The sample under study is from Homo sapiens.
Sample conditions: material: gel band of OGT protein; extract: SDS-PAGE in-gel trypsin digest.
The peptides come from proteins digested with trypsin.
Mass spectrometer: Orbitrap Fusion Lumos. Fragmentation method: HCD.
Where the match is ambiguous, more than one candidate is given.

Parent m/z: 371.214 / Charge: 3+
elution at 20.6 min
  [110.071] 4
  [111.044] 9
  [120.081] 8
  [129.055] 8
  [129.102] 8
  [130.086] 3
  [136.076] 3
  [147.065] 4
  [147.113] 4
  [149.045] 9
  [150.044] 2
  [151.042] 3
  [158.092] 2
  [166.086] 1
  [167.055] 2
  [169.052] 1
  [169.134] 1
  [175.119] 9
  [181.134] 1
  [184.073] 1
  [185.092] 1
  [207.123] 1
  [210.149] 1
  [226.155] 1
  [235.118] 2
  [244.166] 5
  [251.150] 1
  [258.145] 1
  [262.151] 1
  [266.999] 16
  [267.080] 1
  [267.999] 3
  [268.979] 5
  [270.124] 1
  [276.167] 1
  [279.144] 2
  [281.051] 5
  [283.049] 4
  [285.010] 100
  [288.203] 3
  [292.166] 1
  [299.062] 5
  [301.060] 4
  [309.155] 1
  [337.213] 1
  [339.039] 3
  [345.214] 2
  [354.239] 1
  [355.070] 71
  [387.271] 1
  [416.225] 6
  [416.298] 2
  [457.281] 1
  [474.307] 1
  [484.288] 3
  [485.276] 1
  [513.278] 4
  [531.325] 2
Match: KYPLPPPSGR
Confidence: high, 90%
Other candidates: -
Mods: none | Bonds covered: 4 of 9 | Protein: 5'-3' exoribonuclease 2 (XRN2, Q9H0D6) | Protein positions: 937-946
Annotated peaks: 136.076 -> immonium Y; 158.092 -> y1-NH3; 175.119 -> y1; 292.166 -> b2; 416.225 -> y4; 484.288 -> b4-H2O; 485.276 -> b4-NH3; 513.278 -> y5